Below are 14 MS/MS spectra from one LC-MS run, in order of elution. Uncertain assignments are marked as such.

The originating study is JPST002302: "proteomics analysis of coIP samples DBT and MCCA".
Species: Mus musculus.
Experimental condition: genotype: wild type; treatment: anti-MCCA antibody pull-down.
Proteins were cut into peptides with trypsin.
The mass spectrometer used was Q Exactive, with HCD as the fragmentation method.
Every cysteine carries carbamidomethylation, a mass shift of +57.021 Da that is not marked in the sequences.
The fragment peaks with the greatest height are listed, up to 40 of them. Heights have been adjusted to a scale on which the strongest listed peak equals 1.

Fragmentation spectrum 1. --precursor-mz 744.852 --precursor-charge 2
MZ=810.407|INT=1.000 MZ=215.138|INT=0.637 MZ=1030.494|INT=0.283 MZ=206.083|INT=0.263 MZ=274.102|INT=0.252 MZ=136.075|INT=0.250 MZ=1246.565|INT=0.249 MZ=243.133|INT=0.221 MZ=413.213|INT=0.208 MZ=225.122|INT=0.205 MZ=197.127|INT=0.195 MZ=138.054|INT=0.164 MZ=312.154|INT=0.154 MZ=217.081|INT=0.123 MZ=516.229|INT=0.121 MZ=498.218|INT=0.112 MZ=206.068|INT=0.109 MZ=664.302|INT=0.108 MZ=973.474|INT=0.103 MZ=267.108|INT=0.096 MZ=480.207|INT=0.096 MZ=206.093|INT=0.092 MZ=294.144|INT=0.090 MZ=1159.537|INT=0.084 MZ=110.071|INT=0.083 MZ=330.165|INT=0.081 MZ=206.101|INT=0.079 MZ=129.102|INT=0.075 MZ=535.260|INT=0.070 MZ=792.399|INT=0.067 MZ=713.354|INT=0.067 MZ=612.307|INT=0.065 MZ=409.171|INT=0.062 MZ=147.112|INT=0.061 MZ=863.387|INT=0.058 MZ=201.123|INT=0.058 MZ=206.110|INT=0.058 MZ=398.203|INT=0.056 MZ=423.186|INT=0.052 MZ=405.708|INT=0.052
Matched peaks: 147.112 [y1]; 413.213 [y3]; 612.307 [y5]; 713.354 [y6]; 810.407 [y7]; 405.708 [y7^2]; 973.474 [y8]; 1030.494 [y9]; 1159.537 [y10]; 1246.565 [y11]; 243.133 [b2]; 330.165 [b3]; 516.229 [b5]; 129.102 [y1-H2O]; 792.399 [y7-H2O]; 225.122 [b2-H2O]; 312.154 [b3-H2O]; 498.218 [b5-H2O]; 215.138 [a2]; 201.123 [LS internal]; 217.081 [SE internal]; 267.108 [HE internal]; 274.102 [SEG internal]; 398.203 [PTAQ internal]; 535.260 [PTAQH internal]; 664.302 [PTAQHE internal]; 110.071 [imm H]; 136.075 [imm Y]
First choice: [Acetyl]-SLSEGYPTAQHEK
Match probability: 85%

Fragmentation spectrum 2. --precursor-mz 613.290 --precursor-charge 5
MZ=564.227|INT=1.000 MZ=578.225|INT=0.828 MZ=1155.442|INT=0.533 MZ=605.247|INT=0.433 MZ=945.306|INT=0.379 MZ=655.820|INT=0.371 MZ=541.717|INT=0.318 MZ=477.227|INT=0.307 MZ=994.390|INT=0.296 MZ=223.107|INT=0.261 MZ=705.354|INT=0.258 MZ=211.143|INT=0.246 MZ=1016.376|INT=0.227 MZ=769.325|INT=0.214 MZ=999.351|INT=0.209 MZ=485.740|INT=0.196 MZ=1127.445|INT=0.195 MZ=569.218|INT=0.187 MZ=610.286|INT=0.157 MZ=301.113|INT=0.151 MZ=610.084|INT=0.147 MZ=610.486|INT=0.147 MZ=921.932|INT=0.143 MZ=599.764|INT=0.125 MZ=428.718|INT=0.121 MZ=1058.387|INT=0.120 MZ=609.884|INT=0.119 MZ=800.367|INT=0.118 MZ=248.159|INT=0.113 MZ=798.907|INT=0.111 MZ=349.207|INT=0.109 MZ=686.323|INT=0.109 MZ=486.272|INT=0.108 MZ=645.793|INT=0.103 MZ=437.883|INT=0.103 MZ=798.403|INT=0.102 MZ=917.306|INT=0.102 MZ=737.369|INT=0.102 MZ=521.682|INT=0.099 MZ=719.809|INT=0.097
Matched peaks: 248.159 [y2]; 349.207 [y3]; 486.272 [y4]; 737.369 [y6]; 655.820 [y11^2]; 705.354 [y12^2]; 798.403 [y14^2]; 921.932 [y16^2]; 428.718 [b6^2]; 485.740 [b7^2]; 477.227 [b7-NH3^2]; 645.793 [b10-NH3^2]; 769.325 [b12-NH3^2]; 609.884 [p-NH3^5]; 610.084 [p-NH3^5 M+1]; 610.286 [p-NH3^5 M+2]; 610.486 [p-NH3^5 M+3]; 798.907 [y14^2 M+1]
First choice: [Carbamyl]-KNWVERNSYSCSVVHEGLHNHHTTK
Match probability: 30%

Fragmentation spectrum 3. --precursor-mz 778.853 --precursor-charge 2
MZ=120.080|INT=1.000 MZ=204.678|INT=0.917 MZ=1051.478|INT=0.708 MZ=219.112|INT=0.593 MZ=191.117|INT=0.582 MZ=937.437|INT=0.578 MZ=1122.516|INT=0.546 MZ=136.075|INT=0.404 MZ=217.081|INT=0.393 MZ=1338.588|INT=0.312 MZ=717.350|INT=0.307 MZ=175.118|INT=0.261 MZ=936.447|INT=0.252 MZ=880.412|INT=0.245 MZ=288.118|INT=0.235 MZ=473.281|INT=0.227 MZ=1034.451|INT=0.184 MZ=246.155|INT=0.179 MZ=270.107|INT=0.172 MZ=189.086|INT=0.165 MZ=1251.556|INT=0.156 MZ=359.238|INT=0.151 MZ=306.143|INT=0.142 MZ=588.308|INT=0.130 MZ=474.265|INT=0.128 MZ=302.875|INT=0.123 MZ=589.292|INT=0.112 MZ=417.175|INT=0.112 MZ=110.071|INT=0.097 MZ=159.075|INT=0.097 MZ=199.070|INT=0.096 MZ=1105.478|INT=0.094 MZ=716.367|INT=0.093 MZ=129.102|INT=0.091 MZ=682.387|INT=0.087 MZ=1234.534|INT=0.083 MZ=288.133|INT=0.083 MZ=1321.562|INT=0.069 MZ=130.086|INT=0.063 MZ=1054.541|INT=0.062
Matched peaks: 175.118 [y1]; 246.155 [y2]; 359.238 [y3]; 474.265 [y4]; 589.292 [y5]; 717.350 [y6]; 880.412 [y7]; 937.437 [y8]; 1051.478 [y9]; 1122.516 [y10]; 1251.556 [y11]; 1338.588 [y12]; 219.112 [b2]; 306.143 [b3]; 1034.451 [y9-NH3]; 1105.478 [y10-NH3]; 1234.534 [y11-NH3]; 1321.562 [y12-NH3]; 288.133 [b3-H2O]; 417.175 [b4-H2O]; 191.117 [a2]; 159.075 [AS internal]; 189.086 [SE-CO internal]; 199.070 [SE-H2O internal]; 217.081 [SE internal]; 270.107 [ASE-H2O internal]; 288.118 [ASE internal]; 120.080 [imm F]; 136.075 [imm Y]
First choice: FASEANGYQDN[Deamidated]IAR
Match probability: 50%
Alternatives: FASEANGYQ[Deamidated]DNIAR - 50%

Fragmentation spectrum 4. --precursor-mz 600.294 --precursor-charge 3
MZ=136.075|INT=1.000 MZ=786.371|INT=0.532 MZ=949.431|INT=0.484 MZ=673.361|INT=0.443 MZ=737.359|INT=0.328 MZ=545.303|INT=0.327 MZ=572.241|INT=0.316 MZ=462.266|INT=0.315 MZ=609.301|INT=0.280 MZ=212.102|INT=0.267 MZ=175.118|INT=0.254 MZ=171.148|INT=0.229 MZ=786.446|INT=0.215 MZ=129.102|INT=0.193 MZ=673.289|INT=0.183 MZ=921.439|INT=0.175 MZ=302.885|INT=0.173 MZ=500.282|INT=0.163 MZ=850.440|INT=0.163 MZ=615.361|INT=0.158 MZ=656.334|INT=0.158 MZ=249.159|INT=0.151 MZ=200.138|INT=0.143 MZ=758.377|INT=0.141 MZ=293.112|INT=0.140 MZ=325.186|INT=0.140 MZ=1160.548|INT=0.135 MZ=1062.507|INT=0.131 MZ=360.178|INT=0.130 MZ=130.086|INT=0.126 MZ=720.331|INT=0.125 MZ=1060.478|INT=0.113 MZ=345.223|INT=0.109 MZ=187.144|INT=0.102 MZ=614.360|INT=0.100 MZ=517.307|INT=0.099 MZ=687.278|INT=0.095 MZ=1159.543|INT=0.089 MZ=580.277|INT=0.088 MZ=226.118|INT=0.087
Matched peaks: 175.118 [y1]; 462.266 [y4]; 609.301 [y5]; 737.359 [y6]; 850.440 [y7]; 572.241 [b5]; 673.289 [b6]; 786.371 [b7]; 949.431 [b8]; 545.303 [y5-CH4SO]; 673.361 [y6-CH4SO]; 720.331 [y6-NH3]; 360.178 [y6-H2O^2]; 786.446 [y7-CH4SO]; 758.377 [a7]; 921.439 [a8]; 136.075 [imm Y]
First choice: DNARN[Deamidated]TLYLQM[Oxidation]SSLR
Match probability: 75%
Alternatives: DN[Deamidated]ARNTLYLQM[Oxidation]SSLR - 20%

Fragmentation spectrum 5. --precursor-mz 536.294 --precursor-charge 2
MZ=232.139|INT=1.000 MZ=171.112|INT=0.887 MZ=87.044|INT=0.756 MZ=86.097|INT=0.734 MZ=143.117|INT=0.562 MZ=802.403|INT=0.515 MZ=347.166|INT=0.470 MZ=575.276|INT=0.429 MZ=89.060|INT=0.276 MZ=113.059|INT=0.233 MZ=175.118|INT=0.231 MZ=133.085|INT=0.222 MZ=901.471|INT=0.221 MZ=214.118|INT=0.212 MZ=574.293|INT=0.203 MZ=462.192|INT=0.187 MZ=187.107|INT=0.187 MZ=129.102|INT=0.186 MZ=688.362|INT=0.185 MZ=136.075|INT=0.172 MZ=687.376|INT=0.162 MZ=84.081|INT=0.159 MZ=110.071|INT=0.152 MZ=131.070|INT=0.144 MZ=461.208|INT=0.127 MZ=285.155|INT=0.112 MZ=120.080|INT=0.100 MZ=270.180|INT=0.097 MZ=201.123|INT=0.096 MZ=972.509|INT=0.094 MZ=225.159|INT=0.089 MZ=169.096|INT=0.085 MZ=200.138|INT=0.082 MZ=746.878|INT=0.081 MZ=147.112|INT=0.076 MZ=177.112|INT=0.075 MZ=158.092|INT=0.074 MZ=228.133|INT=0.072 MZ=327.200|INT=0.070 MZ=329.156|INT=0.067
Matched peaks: 175.118 [y1]; 232.139 [y2]; 347.166 [y3]; 462.192 [y4]; 575.276 [y5]; 688.362 [y6]; 802.403 [y7]; 901.471 [y8]; 972.509 [y9]; 171.112 [b2]; 270.180 [b3]; 158.092 [y1-NH3]; 329.156 [y3-H2O]; 143.117 [a2]; 200.138 [NI-CO internal]; 214.118 [VN internal]; 228.133 [NI internal]; 285.155 [AVN internal]; 327.200 [VNI internal]; 86.097 [imm L/I]
First choice: VAVNILN[Deamidated]N[Deamidated]GR
Match probability: 90%
Alternatives: VAVN[Deamidated]ILNN[Deamidated]GR - 5%

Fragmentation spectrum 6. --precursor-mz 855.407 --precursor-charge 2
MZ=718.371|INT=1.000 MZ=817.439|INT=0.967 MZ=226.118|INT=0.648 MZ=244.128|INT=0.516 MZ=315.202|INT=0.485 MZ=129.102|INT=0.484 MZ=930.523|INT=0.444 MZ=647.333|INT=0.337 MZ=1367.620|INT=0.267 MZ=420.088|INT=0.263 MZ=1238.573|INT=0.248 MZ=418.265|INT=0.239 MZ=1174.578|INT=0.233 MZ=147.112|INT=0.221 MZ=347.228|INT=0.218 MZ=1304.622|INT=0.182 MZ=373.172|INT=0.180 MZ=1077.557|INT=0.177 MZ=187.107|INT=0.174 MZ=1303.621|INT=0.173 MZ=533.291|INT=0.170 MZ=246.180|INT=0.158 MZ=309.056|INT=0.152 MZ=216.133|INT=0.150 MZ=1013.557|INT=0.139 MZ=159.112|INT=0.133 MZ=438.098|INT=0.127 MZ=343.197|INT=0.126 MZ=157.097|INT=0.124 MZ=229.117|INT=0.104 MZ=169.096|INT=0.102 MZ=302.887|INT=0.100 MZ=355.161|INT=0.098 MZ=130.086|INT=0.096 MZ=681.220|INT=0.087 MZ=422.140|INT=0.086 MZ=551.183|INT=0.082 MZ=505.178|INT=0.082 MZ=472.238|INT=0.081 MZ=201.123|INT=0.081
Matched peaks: none made
First choice: unidentified

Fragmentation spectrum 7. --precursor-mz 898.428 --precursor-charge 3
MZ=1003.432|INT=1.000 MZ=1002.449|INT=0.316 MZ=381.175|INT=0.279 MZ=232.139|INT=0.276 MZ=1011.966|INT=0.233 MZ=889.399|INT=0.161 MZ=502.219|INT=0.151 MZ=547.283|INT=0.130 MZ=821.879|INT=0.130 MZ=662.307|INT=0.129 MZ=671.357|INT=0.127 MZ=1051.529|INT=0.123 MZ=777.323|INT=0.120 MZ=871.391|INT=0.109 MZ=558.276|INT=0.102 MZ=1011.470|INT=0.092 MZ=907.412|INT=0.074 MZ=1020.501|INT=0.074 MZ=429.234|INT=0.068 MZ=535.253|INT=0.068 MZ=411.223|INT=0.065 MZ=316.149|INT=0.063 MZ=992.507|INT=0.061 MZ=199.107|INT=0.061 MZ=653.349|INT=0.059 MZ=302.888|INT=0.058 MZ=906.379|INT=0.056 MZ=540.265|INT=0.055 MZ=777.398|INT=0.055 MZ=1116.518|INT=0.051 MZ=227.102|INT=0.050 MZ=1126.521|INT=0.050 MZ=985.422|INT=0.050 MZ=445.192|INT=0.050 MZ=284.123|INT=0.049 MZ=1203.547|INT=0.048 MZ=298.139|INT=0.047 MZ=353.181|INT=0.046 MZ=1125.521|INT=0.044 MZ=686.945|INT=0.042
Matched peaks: 232.139 [y2]; 547.283 [y5]; 662.307 [y6]; 906.379 [y8]; 1003.432 [y9]; 502.219 [y9^2]; 1116.518 [y10]; 1203.547 [y11]; 821.879 [y16^2]; 1011.966 [y20^2]; 429.234 [b4]; 671.357 [b6]; 1051.529 [b10]; 985.422 [y9-H2O]; 411.223 [b4-H2O]; 653.349 [b6-H2O]; 199.107 [EP-CO internal]; 227.102 [EP internal]; 284.123 [PGE internal]; 298.139 [LDS-H2O internal]; 316.149 [LDS internal]; 381.175 [EPPG internal]; 445.192 [DSLE internal]; 535.253 [PPGEPG internal]
First choice: LLDSLEPPGEPGPSTSIPEN[Deamidated]DTVDGR
Match probability: 85%

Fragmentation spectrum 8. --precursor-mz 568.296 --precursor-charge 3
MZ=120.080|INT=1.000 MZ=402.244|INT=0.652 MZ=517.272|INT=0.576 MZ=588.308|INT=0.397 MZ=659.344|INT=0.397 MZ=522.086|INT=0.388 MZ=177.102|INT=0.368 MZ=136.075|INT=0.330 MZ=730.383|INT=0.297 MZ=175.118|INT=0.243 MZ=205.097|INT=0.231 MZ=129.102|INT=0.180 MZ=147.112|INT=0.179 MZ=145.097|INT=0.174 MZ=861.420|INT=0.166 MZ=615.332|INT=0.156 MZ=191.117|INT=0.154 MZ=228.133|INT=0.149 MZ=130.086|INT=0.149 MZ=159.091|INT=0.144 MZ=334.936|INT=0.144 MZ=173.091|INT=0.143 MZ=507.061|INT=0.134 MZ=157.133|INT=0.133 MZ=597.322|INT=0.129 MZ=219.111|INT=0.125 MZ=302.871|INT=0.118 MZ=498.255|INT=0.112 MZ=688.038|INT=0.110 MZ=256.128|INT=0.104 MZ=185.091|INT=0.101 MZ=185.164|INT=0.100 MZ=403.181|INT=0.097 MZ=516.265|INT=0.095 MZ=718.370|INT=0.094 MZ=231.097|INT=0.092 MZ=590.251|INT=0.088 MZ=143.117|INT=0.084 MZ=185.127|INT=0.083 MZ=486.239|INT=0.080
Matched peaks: 175.118 [y1]; 402.244 [y4]; 517.272 [y5]; 588.308 [y6]; 659.344 [y7]; 730.383 [y8]; 861.420 [y9]; 173.091 [b2]; 403.181 [b4]; 516.265 [b5]; 615.332 [b6]; 256.128 [b3-H2O]; 498.255 [b5-H2O]; 597.322 [b6-H2O]; 145.097 [a2]; 228.133 [VQ internal]; 231.097 [TE internal]
First choice: TATEIVVQMAAAN[Deamidated]GIGR
Match probability: 99%

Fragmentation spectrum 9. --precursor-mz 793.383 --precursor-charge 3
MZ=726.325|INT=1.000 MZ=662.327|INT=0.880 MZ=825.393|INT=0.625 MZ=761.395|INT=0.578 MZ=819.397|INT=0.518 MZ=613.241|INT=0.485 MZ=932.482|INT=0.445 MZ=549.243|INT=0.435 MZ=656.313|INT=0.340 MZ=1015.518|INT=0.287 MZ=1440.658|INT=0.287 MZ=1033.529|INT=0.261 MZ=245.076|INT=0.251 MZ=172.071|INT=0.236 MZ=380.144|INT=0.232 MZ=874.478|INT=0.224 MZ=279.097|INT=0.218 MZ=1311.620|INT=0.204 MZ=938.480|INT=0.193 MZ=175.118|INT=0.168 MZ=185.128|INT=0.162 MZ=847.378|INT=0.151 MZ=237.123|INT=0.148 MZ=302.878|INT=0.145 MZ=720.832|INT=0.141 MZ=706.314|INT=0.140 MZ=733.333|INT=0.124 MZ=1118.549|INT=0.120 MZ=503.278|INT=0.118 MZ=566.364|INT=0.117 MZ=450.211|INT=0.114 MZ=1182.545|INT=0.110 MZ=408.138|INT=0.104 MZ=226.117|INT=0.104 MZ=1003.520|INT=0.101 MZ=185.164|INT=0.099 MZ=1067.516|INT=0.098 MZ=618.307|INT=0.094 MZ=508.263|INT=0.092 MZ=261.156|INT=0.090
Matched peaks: 175.118 [y1]; 450.211 [y3]; 613.241 [y4]; 726.325 [y5]; 825.393 [y6]; 938.480 [y7]; 1067.516 [y8]; 1182.545 [y9]; 819.397 [b7]; 932.482 [b8]; 1033.529 [b9]; 1311.620 [b11]; 656.313 [b11^2]; 1440.658 [b12]; 720.832 [b12^2]; 549.243 [y4-CH4SO]; 662.327 [y5-CH4SO]; 761.395 [y6-CH4SO]; 874.478 [y7-CH4SO]; 1003.520 [y8-CH4SO]; 1118.549 [y9-CH4SO]; 1015.518 [b9-H2O]; 508.263 [b9-H2O^2]; 245.076 [ED internal]; 279.097 [YD internal]; 380.144 [TYD internal]; 408.138 [YDE internal]; 706.314 [PIHNED internal]
First choice: IPIHNEDITYDELVLM[Dioxidation]M[Oxidation]QR
Match probability: 90%

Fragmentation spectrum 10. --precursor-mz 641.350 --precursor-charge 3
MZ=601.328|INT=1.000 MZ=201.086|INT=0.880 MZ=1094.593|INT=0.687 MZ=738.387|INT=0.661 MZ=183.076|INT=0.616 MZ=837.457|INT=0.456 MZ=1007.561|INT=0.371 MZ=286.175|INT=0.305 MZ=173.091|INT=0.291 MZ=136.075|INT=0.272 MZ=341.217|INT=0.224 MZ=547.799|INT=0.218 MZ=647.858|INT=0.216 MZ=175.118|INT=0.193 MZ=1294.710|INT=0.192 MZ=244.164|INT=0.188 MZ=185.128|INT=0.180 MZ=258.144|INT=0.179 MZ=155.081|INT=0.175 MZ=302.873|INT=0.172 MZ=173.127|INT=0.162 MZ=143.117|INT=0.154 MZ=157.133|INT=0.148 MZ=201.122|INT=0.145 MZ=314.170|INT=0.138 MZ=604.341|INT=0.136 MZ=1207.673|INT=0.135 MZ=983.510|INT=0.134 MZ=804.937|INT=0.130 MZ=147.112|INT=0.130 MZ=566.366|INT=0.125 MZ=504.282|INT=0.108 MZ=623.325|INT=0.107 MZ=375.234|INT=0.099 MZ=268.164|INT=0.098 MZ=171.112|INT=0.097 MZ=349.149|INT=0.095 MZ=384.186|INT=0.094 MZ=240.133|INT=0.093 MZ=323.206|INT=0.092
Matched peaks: 175.118 [y1]; 375.234 [y3]; 601.328 [y5]; 738.387 [y6]; 837.457 [y7]; 1007.561 [y9]; 1094.593 [y10]; 547.799 [y10^2]; 1207.673 [y11]; 604.341 [y11^2]; 1294.710 [y12]; 647.858 [y12^2]; 804.937 [y16^2]; 201.086 [b2]; 314.170 [b3]; 183.076 [b2-H2O]; 173.091 [a2]; 286.175 [a3]; 143.117 [GI-CO internal]; 171.112 [GI internal]; 173.127 [LS-CO internal]; 201.122 [LS internal]; 240.133 [IGS-H2O internal]; 258.144 [IGS internal]
First choice: [Acetyl]-TGIGSGLSLSGIVHPELSR
Match probability: 90%

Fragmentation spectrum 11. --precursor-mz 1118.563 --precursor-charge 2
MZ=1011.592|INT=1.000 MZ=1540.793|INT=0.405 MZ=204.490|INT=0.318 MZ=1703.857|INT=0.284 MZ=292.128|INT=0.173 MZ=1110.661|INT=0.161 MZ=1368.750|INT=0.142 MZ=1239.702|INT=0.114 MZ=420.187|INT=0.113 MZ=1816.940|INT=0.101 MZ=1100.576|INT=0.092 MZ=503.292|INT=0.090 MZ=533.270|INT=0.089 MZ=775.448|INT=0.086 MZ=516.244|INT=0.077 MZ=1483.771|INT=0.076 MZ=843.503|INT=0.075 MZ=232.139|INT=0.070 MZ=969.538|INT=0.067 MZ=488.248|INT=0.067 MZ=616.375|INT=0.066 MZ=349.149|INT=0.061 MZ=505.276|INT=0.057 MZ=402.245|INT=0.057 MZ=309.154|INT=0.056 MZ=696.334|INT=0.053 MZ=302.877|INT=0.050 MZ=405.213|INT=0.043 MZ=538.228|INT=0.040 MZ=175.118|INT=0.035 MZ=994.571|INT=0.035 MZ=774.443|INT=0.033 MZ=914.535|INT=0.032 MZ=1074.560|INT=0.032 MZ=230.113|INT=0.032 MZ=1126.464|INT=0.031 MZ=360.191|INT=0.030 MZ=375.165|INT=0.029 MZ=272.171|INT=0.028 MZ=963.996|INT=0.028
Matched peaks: 175.118 [y1]; 232.139 [y2]; 402.245 [y4]; 503.292 [y5]; 616.375 [y6]; 843.503 [y9]; 914.535 [y10]; 1011.592 [y11]; 1110.661 [y12]; 1239.702 [y13]; 1368.750 [y14]; 1483.771 [y15]; 1540.793 [y16]; 1703.857 [y17]; 1816.940 [y18]; 292.128 [b3]; 420.187 [b4]; 533.270 [b5]; 696.334 [b6]; 1126.464 [b10]; 994.571 [y11-NH3]; 963.996 [y19-H2O^2]; 516.244 [b5-NH3]; 505.276 [a5]; 349.149 [GYQ internal]; 405.213 [YQL internal]
First choice: AGYQLYGDEEVPAGGIITGIGR
Match probability: 99%
Specificity: one end was not made by the enzyme

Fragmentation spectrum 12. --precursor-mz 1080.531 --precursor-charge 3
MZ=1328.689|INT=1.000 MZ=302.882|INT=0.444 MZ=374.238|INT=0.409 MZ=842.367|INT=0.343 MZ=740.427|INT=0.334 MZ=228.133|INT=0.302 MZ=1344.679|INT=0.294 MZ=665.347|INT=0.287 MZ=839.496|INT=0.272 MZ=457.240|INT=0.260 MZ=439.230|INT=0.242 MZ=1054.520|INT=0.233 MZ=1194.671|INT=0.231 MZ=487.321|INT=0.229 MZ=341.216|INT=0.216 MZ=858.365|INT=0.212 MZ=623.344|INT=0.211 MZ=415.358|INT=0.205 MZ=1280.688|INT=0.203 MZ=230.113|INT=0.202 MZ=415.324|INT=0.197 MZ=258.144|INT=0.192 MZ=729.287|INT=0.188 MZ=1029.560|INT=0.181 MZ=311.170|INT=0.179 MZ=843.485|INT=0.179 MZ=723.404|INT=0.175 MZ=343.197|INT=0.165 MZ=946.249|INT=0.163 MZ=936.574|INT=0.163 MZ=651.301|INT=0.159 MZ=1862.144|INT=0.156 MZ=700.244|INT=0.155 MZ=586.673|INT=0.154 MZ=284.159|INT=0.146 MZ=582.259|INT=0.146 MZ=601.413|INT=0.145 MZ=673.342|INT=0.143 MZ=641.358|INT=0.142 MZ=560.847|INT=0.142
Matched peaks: 374.238 [y3]; 487.321 [y4]; 843.485 [y7]; 1029.560 [y9]; 1328.689 [y12]; 228.133 [b2]; 457.240 [b4]; 641.358 [b6]; 740.427 [b7]; 839.496 [b8]; 258.144 [y2-NH3]; 311.170 [b3-H2O]; 439.230 [b4-H2O]; 623.344 [b6-H2O]; 723.404 [b7-NH3]; 230.113 [TQ internal]; 341.216 [NII internal]; 343.197 [ITQ internal]
First choice: NITQIAVVM[Oxidation]GSCTAGGAYVPAMADENIIVQK at M+2
Match probability: 70%
Alternatives: NITQIAVVMGSCTAGGAYVPAM[Oxidation]ADENIIVQK at M+2 - 20%

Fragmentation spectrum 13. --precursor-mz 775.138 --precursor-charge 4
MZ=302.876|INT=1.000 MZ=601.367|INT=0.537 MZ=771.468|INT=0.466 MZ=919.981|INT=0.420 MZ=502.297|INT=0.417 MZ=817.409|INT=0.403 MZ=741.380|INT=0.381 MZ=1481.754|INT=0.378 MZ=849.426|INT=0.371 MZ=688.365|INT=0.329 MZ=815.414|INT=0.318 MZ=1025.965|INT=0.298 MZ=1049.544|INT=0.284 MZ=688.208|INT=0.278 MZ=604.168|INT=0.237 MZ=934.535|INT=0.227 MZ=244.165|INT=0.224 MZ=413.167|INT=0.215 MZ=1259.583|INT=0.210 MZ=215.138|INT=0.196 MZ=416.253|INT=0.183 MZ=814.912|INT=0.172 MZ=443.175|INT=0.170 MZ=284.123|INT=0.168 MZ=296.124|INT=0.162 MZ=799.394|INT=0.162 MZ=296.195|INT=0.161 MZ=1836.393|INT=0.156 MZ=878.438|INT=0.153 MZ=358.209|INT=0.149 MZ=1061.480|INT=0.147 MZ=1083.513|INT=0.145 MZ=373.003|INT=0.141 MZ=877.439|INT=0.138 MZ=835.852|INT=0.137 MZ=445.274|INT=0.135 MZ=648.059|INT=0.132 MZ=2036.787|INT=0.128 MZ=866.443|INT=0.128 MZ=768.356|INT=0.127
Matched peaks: 445.274 [y4]; 502.297 [y5]; 601.367 [y6]; 771.468 [y8]; 934.535 [y9]; 1481.754 [y14]; 741.380 [y14^2]; 814.912 [y15^2]; 919.981 [y17^2]; 688.365 [b6]; 817.409 [b7]; 1259.583 [b11]; 1025.965 [b18^2]; 799.394 [b7-H2O]; 215.138 [TI internal]; 358.209 [PLF internal]; 443.175 [EPSE internal]; 815.414 [y15^2 M+1]
First choice: KMDVTIEPSEEPLFPADELYGIVGANLK plus a sodium ion in place of a proton (+21.982 Da), site not determined
Match probability: 40%

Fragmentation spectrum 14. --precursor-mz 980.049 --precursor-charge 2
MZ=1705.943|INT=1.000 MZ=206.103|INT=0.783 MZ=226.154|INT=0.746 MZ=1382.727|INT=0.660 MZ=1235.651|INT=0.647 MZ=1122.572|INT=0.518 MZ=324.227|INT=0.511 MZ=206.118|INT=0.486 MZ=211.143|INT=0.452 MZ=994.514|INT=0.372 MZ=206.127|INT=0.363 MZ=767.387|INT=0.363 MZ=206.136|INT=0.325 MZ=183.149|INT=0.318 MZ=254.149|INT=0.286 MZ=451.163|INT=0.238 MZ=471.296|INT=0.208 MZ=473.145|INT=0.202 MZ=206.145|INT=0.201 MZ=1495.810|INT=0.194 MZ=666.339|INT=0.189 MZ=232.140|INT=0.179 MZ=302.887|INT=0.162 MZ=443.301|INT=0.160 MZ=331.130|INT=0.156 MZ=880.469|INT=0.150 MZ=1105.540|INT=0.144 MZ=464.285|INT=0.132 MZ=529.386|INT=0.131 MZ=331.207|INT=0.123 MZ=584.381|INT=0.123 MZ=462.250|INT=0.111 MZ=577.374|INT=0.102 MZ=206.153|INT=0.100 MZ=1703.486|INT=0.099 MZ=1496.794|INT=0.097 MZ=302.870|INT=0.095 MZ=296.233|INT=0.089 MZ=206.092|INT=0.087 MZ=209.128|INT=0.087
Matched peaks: 232.140 [y2]; 331.207 [y3]; 462.250 [y4]; 666.339 [y6]; 767.387 [y7]; 880.469 [y8]; 994.514 [y9]; 1122.572 [y10]; 1235.651 [y11]; 1382.727 [y12]; 1495.810 [y13]; 1705.943 [y15]; 254.149 [b2]; 464.285 [b4]; 577.374 [b5]; 1105.540 [y10-NH3]; 226.154 [a2]; 183.149 [IP-CO internal]; 211.143 [IP internal]; 324.227 [IPL internal]; 471.296 [PLLF internal]; 584.381 [PLLFL internal]
First choice: [Delta:H(2)C(2)]-NIPLLFLQNITGFMVGR
Match probability: 80%